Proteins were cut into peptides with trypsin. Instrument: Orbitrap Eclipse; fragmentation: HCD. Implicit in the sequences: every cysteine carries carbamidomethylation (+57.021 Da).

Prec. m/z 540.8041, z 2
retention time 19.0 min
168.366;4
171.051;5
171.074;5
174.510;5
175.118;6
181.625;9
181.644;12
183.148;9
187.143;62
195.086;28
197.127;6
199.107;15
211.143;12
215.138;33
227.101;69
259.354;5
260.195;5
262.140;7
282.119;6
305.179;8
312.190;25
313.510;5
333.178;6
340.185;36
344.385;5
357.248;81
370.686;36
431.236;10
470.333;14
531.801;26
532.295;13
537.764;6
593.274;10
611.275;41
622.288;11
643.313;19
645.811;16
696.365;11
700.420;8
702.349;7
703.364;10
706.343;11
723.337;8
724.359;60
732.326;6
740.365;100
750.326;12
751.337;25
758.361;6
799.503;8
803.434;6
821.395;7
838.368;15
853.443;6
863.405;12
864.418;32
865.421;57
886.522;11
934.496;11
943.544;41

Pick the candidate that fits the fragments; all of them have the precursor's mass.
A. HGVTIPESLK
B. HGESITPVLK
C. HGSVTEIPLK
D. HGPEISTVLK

Select C (HGSVTEIPLK). Per candidate, the matched b and y ions number 5 for A, 5 for B, 11 for C and 5 for D.

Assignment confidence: very strong
Matched peaks: y3 (357.248), b7 (724.359), y9 (943.544), b6 (611.275), internal EIP (340.185), b2 (195.086), parent-H2O 2+ (531.801), y4 (470.333), parent-NH3 2+ (532.295), a7 (696.365), y8 (886.522), b7-H2O (706.343), b9 (934.496), y6 (700.420), b3 (282.119), y2 (260.195)